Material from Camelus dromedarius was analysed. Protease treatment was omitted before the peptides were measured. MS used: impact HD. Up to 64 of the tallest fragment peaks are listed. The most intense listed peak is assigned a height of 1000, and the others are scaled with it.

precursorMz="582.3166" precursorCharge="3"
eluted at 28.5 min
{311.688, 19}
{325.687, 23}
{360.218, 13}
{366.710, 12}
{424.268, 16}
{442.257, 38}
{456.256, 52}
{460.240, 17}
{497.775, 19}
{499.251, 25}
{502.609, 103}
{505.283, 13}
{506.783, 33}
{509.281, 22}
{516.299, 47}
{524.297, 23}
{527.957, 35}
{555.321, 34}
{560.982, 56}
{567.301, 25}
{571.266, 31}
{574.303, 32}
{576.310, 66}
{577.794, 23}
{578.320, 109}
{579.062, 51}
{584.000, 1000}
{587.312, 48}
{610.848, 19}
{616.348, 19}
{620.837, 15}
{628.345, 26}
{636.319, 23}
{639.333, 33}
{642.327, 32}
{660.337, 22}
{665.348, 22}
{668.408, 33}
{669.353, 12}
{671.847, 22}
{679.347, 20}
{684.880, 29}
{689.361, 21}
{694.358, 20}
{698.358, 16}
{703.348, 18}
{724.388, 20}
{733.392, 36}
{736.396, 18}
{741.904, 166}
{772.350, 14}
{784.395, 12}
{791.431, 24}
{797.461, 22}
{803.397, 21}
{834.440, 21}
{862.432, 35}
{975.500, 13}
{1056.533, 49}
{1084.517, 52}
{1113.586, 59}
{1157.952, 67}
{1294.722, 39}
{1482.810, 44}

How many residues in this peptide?
Length: 14 residues.

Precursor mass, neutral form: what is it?
Computed: 1743.928 Da. Method: (m/z − 1.00728) × 3.

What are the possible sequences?
YVNKVEELKKKYGM(+15.99)
Est. probability: 0.99

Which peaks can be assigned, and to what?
{"y12++": 741.904, "precursor-H2O+++": 576.310, "precursor-CH4SO+++": 560.982, "b5-NH3+": 587.312, "y12+": 1482.810, "y7++": 442.257, "b6+": 733.392, "b7+": 862.432, "y8++": 506.783, "y5+": 642.327, "y11++": 684.880, "y13++": 791.431, "a7+": 834.440, "y8-H2O++": 497.775, "b10++": 616.348, "y10++": 620.837, "b8+": 975.500, "b4+": 505.283}

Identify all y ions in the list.
y5, y7, y8, y10, y11, y12 and y13.

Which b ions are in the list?
b4, b6, b7, b8 and b10.

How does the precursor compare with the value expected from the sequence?
The calculated m/z comes out at 582.3149, for an error of +2.9 ppm.

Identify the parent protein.
Acyl-CoA-binding protein (Cadr_000006694, A0A5N4E7I5), residues 74 to 87.